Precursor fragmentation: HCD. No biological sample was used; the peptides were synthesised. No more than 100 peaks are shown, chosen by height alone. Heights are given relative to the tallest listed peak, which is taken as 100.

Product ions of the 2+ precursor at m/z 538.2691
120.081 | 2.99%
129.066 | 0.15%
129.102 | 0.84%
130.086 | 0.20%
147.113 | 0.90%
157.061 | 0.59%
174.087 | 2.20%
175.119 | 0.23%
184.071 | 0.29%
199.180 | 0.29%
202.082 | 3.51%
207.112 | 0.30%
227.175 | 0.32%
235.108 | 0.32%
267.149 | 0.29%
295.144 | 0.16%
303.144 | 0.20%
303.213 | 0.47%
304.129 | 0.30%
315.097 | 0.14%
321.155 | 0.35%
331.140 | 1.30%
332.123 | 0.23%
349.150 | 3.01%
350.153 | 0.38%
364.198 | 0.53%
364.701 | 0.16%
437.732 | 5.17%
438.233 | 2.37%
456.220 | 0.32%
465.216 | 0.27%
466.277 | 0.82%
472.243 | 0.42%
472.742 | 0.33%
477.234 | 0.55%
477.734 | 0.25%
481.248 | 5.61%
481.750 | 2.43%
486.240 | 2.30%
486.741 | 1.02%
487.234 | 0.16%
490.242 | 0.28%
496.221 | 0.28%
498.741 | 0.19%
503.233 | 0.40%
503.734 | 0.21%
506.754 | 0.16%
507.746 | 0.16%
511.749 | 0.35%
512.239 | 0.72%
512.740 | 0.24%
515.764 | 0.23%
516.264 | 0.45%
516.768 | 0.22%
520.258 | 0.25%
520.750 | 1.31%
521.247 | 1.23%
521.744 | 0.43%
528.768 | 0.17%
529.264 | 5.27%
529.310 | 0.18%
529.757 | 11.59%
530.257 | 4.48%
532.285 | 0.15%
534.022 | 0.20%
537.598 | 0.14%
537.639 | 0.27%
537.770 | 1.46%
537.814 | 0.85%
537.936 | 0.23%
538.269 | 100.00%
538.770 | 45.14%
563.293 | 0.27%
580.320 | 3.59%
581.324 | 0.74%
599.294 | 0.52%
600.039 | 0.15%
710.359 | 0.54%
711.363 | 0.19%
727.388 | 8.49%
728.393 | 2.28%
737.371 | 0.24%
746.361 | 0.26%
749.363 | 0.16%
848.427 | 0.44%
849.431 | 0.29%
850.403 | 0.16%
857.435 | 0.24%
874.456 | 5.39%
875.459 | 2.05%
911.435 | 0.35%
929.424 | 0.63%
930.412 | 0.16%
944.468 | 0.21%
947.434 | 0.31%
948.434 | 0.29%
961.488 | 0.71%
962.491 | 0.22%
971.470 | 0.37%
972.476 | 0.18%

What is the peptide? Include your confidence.
NSFFNYRK
Match confidence: 99%

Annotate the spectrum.
* 120.081 = F immonium
* 129.102 = y1-H2O
* 130.086 = y1-NH3
* 147.113 = y1
* 174.087 = a2
* 184.071 = b2-H2O
* 202.082 = b2
* 207.112 = internal-SF-CO
* 235.108 = internal-SF
* 267.149 = internal-FF-CO
* 295.144 = internal-FF
* 303.213 = y2
* 321.155 = a3
* 331.140 = b3-H2O
* 332.123 = b3-NH3
* 349.150 = b3
* 350.153 = b3 isotope
* 364.198 = y5++
* 364.701 = y5++ isotope
* 437.732 = y6++
* 438.233 = y6++ isotope
* 465.216 = b7++
* 466.277 = y3
* 472.243 = y7-H2O++
* 472.742 = y7-H2O++ isotope
* 481.248 = y7++
* 481.750 = y7++ isotope
* 496.221 = b4
* 529.264 = precursor-H2O++
* 529.757 = precursor-NH3++
* 530.257 = precursor-NH3++ isotope
* 538.269 = precursor++
* 538.770 = precursor++ isotope
* 563.293 = y4-NH3
* 580.320 = y4
* 581.324 = y4 isotope
* 710.359 = y5-NH3
* 711.363 = y5-NH3 isotope
* 727.388 = y5
* 728.393 = y5 isotope
* 857.435 = y6-NH3
* 874.456 = y6
* 875.459 = y6 isotope
* 929.424 = b7
* 944.468 = y7-NH3
* 961.488 = y7
* 962.491 = y7 isotope

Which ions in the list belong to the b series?
b2, b3, b4 and b7.

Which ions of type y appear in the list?
y1, y2, y3, y4, y5, y6 and y7.

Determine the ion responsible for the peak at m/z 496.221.
The signal at m/z 496.221 corresponds to b4, namely the first 4 residues (NSFF), charge 1+.

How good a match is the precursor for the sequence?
-1.0 ppm, based on a calculated m/z of 538.2696.